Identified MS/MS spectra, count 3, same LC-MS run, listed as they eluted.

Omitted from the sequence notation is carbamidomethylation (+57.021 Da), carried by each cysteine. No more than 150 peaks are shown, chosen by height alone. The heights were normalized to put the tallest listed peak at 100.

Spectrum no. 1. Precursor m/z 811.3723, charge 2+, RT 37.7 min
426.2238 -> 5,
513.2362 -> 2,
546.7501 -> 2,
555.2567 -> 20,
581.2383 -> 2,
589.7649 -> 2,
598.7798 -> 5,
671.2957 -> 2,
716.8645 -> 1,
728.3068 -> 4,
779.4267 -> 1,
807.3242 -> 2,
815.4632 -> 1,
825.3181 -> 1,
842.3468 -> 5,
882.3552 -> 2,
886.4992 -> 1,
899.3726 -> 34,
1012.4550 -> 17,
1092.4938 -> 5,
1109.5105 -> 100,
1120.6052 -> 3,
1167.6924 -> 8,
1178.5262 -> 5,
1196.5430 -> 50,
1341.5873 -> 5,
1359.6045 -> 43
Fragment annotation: [(581.2383, "y4"), (728.3068, "y5 +F"), (842.3468, "y6 +N"), (899.3726, "y7 +G"), (1012.4550, "y8 +L"), (1109.5105, "y9 +P"), (555.2567, "y9^2"), (1196.5430, "y10 +S"), (598.7798, "y10^2"), (1359.6045, "y11 +Y"), (513.2362, "b4"), (825.3181, "y6-NH3"), (1092.4938, "y9-NH3"), (546.7501, "y9-NH3^2"), (1178.5262, "y10-H2O"), (589.7649, "y10-H2O^2"), (1341.5873, "y11-H2O"), (671.2957, "y11-H2O^2")]
Candidates, best first:
#1 VYYSPLGNFM(+31.99)DQR (confidence 85%)
Mass error: +3.6 ppm

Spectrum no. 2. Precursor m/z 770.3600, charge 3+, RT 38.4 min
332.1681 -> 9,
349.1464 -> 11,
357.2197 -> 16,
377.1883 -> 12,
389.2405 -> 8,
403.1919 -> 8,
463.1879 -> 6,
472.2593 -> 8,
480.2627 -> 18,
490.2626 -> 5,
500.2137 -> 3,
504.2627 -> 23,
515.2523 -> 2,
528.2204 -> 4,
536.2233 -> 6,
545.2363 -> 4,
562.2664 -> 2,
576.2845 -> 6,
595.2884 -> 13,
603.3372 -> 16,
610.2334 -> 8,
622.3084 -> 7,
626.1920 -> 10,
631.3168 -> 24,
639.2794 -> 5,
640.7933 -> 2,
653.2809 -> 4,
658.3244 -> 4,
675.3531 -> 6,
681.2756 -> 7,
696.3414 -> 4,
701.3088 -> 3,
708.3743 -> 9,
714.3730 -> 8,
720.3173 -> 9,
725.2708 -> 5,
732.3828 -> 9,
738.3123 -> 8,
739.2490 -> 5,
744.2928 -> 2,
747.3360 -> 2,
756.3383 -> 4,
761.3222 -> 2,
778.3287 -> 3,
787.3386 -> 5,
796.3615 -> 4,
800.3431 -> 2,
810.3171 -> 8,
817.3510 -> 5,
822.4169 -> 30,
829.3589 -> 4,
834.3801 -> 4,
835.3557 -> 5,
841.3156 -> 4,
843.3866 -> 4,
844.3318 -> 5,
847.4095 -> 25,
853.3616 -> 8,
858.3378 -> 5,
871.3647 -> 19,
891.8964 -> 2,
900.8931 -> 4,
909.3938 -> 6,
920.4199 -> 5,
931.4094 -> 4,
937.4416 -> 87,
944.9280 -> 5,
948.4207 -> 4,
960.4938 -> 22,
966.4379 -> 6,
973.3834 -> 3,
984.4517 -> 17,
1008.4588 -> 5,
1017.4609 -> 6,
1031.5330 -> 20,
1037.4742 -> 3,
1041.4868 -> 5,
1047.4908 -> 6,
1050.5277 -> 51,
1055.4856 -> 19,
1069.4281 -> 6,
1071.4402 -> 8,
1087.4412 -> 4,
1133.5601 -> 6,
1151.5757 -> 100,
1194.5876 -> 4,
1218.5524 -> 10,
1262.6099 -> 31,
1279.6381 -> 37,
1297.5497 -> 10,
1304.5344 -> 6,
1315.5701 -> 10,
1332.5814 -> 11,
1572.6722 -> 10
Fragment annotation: [(504.2627, "y4"), (603.3372, "y5 +V"), (732.3828, "y6 +E"), (871.3647, "y7 +D(+23.96)"), (984.4517, "y8 +L"), (1055.4856, "y9 +A"), (1218.5524, "y10 +Y"), (1332.5814, "y11 +N"), (931.4094, "y16^2"), (377.1883, "b3 +VNY"), (562.2664, "b5 +AN"), (675.3531, "b6 +I"), (357.2197, "y3-H2O"), (714.3730, "y6-H2O"), (853.3616, "y7-H2O"), (966.4379, "y8-H2O"), (1037.4742, "y9-H2O"), (1315.5701, "y11-NH3"), (545.2363, "b5-NH3"), (658.3244, "b6-NH3")]
Candidates, best first:
#1 VNYANISTNNYALDEVEEVK plus an aluminium ion in place of three protons (+23.958 Da), site not determined (confidence 90%)

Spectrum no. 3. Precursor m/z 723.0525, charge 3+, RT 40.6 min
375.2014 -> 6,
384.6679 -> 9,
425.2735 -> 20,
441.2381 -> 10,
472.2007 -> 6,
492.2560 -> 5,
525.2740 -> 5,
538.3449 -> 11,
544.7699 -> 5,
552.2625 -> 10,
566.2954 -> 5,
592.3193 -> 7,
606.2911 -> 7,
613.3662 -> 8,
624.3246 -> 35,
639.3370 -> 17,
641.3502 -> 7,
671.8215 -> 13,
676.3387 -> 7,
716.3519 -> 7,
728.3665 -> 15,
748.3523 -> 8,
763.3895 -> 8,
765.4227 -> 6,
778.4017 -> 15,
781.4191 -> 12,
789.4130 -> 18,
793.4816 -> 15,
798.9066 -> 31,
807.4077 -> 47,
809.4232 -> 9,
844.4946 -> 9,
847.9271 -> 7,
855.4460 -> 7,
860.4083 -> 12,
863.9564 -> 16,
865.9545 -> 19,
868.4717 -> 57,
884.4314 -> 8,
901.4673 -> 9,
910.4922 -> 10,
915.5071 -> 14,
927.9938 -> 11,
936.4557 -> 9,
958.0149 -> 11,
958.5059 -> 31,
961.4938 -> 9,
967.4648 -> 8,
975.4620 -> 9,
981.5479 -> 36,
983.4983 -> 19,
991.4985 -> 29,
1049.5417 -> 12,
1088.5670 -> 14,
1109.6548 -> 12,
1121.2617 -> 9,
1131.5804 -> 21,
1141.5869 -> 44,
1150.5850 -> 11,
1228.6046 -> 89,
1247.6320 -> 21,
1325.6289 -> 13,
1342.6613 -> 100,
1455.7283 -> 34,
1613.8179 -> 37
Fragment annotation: [(538.3449, "y4"), (781.4191, "y6 +NE"), (868.4717, "y7 +S"), (981.5479, "y8 +L"), (1141.5869, "y9 +C"), (1228.6046, "y10 +S"), (1342.6613, "y11 +N"), (671.8215, "y11^2"), (1455.7283, "y12 +L"), (728.3665, "y12^2"), (1613.8179, "y14 +GT"), (807.4077, "y14^2"), (863.9564, "y15^2 +I"), (927.9938, "y17^2 +GA"), (441.2381, "b5"), (606.2911, "y10-NH3^2"), (1325.6289, "y11-NH3"), (798.9066, "y14-NH3^2"), (855.4460, "y15-NH3^2"), (983.4983, "y18-NH3^2")]
Candidates, best first:
#1 ALQGAIGTLNSCLSNELHLR (confidence 99%)
Mass error: +6.5 ppm
Termini: one end was not made by the enzyme

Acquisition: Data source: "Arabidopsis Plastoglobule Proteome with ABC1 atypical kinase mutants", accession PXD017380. Organism(s): Arabidopsis thaliana. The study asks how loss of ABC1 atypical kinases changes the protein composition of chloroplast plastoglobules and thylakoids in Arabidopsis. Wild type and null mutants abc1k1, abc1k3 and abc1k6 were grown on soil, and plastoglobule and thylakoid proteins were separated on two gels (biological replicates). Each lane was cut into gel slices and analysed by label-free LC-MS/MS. Conditions of this sample: strain: Col-0; time: 2.5 weeks growth; medium: soil, 16 hour photoperiod. Digest: trypsin. Source instrument: Q Exactive.